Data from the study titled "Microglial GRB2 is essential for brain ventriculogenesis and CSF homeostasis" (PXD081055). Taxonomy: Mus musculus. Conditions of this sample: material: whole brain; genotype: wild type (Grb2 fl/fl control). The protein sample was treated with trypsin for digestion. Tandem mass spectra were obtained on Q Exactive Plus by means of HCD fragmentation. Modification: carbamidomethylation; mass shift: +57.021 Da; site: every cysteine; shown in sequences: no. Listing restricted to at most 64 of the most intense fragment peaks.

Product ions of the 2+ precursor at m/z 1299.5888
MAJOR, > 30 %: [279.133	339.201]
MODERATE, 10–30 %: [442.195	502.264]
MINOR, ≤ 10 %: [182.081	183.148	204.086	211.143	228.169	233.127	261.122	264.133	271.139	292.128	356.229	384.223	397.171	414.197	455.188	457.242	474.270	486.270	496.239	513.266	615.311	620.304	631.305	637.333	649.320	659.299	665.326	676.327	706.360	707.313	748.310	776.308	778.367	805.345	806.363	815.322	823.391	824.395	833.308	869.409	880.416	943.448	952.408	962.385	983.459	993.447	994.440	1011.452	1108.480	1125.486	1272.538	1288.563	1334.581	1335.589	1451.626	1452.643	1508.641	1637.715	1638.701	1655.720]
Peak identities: y1 +Y (182.081), y2 +P (279.133), y3 +Y (442.195), y7 (943.448), b3 +VGN (271.139), b4 +I (384.223), b5 +E (513.266), b6 +Y (676.327), b7 +F (823.391), b8 +G (880.416), b9 +M (1011.452), b11 +GG (1125.486), b12 +Y (1288.563), b13 +Y (1451.626), b14 +G (1508.641), b15 +F (1655.720), y2-H2O (261.122), b5-NH3 (496.239), b6-NH3 (659.299), b7-NH3 (806.363), b9-H2O (993.447), b9-NH3 (994.440), b11-NH3 (1108.480), b15-H2O (1637.715), b15-NH3 (1638.701), a4 (356.229), a9 (983.459), PL-CO internal (183.148), PL internal (211.143), QY-CO internal (264.133), QY internal (292.128), PLQ internal (339.201), GNIE internal (414.197), QYY internal (455.188), FPLQ internal (486.270), PLQY internal (502.264), PLQYY internal (665.326)
Peptide: VGNIEYFGMGGYYGFPLQYYPY
Reliability: almost certain, 99%
Could also be: -
Mods: none | Elemental formula: C128H164N24O33S | Precursor error: +0.7 ppm | Explained intensity: 78% | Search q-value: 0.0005 | Protein: Sodium/potassium-transporting ATPase subunit beta-1 (Atp1b1, P14094) | Organism: Mus musculus